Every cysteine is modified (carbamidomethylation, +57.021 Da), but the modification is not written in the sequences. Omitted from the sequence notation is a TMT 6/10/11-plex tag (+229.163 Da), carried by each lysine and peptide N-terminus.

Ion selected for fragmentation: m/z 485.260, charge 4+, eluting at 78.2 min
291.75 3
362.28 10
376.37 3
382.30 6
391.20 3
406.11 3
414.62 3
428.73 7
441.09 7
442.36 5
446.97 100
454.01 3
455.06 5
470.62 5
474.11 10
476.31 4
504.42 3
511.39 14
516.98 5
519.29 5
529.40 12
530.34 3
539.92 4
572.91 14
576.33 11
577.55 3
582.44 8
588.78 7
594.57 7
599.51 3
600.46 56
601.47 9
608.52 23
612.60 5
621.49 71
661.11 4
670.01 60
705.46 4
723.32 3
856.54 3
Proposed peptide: VLSAPPHFHFGQTN[Deamidated]R
Confidence in the match: good
Lower-ranked matches: VLSAPPHFHFGQ[Deamidated]TNR [speculative]
Same sequence; the site is what is uncertain.
Mods: deamidation on N14; Matched intensity: 83%; Backbone bonds with an ion: 11 of 14; Species: Homo sapiens; Measured neutral mass: 1937.011 Da; Order not shown by the fragments: V1-L2, T13-R15
Assignments under the best match: y3 +TN[Deamidated]R = 391.20, y4 +Q = 519.29, y5 +G = 576.33, y6 +F = 723.32, y6++ = 362.28, y8++ +FH = 504.42, y9++ +H = 572.91, y10++ +P = 621.49, y11++ +P = 670.01, y11+++ = 446.97, b2 +VL = 442.36, b3 +S = 529.40, b4 +A = 600.46, b8++ = 539.92, b9++ +H = 608.52, b11+++ +FG = 474.11, b3-H2O = 511.39, b4-H2O = 582.44, b3 isotope = 530.34, b4 isotope = 601.47

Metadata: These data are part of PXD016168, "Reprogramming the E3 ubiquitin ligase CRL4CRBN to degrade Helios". The biological material was derived from Homo sapiens. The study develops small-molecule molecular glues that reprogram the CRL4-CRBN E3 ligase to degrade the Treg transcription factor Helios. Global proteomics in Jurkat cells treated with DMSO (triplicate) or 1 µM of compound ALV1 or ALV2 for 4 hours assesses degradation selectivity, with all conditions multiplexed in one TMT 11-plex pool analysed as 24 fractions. Recorded for this sample: run type: fraction series; strain: Jurkat; material: cells; health: T-cell acute lymphoblastic leukemia cell line; time: 4 hours; tmt channels: vehicle (DMSO) x3, ALV1 1 µM, ALV2 1 µM; fraction: 23. Proteolytic enzyme: trypsin. Setup: Orbitrap Fusion Lumos, CID. MS2 resolution: low (0.5 m/z tolerance).